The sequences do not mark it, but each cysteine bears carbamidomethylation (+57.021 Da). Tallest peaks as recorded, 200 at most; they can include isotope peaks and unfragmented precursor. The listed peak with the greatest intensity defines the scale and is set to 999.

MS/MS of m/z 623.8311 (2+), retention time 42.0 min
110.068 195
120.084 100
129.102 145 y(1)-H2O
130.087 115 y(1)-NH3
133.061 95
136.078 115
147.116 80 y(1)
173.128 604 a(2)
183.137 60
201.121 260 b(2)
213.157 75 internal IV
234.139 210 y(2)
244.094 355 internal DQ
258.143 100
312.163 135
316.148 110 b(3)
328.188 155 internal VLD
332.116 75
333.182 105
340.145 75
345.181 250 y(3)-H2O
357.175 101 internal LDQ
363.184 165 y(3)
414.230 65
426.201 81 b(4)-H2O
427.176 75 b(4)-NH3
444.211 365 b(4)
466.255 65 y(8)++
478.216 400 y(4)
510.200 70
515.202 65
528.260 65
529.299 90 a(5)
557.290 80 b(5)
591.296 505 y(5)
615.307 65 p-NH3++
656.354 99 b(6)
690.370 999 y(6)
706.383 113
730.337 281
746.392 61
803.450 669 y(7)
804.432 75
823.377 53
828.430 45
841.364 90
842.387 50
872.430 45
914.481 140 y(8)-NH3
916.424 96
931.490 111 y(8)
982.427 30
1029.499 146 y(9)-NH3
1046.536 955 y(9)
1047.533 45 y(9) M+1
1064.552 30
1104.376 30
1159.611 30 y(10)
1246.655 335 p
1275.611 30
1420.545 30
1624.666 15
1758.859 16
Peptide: SLDQIVLDESK
Match confidence: 75%
Other contenders: SLDQLVLDESK (confidence 25%)
Mass alone cannot separate the I and L versions.
Neutral mass: 1245.648 Da

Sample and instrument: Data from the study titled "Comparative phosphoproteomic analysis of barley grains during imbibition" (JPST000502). Digestion was done with trypsin. The mass spectrometer used for acquisition was TripleTOF 5600.